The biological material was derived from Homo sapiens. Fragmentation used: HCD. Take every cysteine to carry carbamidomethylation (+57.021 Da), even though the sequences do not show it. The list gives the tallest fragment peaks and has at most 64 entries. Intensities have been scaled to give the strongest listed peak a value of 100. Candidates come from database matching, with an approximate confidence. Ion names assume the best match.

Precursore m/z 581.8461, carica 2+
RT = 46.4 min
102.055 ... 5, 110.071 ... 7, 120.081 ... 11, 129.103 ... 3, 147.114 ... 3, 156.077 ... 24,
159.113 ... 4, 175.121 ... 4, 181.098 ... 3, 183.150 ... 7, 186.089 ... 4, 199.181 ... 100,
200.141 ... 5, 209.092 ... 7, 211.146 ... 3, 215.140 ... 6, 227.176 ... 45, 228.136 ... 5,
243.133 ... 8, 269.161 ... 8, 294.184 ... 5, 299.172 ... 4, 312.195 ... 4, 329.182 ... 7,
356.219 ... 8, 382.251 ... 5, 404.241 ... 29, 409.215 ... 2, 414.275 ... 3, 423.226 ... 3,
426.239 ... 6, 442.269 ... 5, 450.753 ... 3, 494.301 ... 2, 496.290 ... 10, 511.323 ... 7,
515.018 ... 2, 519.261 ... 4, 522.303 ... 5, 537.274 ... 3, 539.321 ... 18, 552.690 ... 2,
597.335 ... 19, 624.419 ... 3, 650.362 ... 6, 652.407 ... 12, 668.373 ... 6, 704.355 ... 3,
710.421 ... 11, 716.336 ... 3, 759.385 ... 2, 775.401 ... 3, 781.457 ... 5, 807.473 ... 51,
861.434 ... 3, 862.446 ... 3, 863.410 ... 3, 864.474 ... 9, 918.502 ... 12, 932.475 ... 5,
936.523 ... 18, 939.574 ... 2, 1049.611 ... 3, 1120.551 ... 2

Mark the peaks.
y1 = 156.077, y2 = 269.161, y4 = 496.290, y5 = 597.335, y5^2+ = 299.172, y6 = 710.421, y7 = 807.473, y7^2+ = 404.241, y8 = 936.523, y9 = 1049.611, b2 = 227.176, b3 = 356.219, y8-H2O = 918.502, a2 = 199.181, int(PL-CO) = 183.150, int(NL-CO) = 200.141, int(PL) = 211.146, int(LT) = 215.140, int(NL) = 228.136, int(IE) = 243.133, int(PLT-H2O) = 294.184, int(PLT) = 312.195, int(LTN) = 329.182, int(PLTN) = 426.239, int(LTNL) = 442.269, int(PLTNL) = 539.321, int(PLTNLI) = 652.407, imm(E) = 102.055, imm(H) = 110.071

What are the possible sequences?
LIEPLTNLIH - 0.99

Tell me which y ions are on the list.
y1, y2, y4, y5, y6, y7, y8 and y9.